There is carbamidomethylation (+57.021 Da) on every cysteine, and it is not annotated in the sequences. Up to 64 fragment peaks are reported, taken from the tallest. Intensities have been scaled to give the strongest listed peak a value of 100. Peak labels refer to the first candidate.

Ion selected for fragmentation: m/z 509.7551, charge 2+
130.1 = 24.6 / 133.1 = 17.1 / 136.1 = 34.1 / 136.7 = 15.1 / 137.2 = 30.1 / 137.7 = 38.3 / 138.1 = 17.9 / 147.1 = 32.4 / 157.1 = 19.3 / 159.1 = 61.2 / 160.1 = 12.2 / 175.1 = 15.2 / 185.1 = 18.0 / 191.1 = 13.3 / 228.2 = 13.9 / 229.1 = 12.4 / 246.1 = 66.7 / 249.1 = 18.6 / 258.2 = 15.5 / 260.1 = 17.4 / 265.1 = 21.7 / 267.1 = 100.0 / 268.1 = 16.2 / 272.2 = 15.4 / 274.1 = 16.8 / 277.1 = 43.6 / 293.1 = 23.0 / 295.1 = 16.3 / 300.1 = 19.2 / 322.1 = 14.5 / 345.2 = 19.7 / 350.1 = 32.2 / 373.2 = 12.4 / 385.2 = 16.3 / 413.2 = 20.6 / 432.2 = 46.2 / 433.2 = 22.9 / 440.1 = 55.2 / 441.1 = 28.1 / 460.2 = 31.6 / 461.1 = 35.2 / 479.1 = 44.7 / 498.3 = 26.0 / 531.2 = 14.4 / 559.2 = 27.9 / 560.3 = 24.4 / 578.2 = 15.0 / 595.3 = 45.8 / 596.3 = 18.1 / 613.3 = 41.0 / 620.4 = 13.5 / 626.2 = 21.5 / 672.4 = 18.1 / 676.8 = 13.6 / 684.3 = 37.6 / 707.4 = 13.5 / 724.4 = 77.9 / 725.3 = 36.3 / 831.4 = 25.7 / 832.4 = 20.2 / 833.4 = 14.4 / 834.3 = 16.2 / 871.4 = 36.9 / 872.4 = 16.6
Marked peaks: 147.1 = y(1) +K | 246.1 = y(2) +V | 432.2 = y(3) +W | 595.3 = y(4) +Y | 724.4 = y(5) +E | 871.4 = y(6) +F | 295.1 = b(2) +FF | 228.2 = y(2)-H2O | 277.1 = b(2)-H2O | 267.1 = a(2) | 559.2 = a(4) | 136.1 = Imm-Y | 159.1 = Imm-W | 596.3 = y(4) isotope | 725.3 = y(5) isotope
First choice: FFEYWVK (0.99)
PTMs: none
Calculated mass: 1017.4960 Da
Error: -0.4 ppm
Matched intensity: 38%
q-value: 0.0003
Protein match: Nucleotide-diphospho-sugar transferase domain-containing protein (Tery_1488, Q115P8)
Position in protein: 362-368
Precursor neutral mass: 1017.496 Da

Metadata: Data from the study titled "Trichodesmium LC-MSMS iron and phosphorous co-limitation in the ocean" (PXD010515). The biological material was derived from Trichodesmium erythraeum IMS101. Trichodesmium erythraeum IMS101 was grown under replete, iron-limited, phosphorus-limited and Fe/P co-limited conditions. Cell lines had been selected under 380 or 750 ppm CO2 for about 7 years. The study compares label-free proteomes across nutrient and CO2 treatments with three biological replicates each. Sample conditions: strain: IMS101. Digestion enzyme: trypsin. What were the spectra measured on? Orbitrap Fusion. Expect fragment mass errors of up to 0.5 m/z.